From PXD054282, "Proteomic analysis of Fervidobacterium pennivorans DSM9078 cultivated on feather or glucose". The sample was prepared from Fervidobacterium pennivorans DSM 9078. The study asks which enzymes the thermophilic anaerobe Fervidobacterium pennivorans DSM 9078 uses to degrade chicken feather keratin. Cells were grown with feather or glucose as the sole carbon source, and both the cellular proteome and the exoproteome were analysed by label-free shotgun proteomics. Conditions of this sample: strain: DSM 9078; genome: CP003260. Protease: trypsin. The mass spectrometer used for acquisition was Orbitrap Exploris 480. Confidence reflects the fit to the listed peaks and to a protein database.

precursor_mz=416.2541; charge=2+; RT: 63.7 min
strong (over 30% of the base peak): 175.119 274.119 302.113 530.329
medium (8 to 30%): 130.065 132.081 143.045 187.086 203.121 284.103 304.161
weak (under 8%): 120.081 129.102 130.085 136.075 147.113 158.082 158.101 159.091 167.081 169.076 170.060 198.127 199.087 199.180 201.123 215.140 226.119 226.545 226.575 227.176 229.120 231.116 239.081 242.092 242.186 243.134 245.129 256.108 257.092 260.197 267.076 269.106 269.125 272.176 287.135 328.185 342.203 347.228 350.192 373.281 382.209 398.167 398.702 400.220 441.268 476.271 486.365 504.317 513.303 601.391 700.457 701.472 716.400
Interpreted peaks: 147.113 y1; 260.197 y2; 373.281 y3; 486.365 y4; 601.391 y5; 700.457 y6; 231.116 b2; 129.102 y1-H2O; 130.085 y1-NH3; 242.186 y2-H2O; 203.121 a2
Interpretation: MVDILLK
Estimated confidence: probable
Mods: none; Chemical formula: C38H70N8O10S; Precursor mass error: +0.1 ppm; Bond coverage: 6 of 6; Protein: Domain HDIG-containing protein (Ferpe_0934, H9UC02); Protein positions: 1-7; Taxon: Fervidobacterium pennivorans; Observed mass: 830.494 Da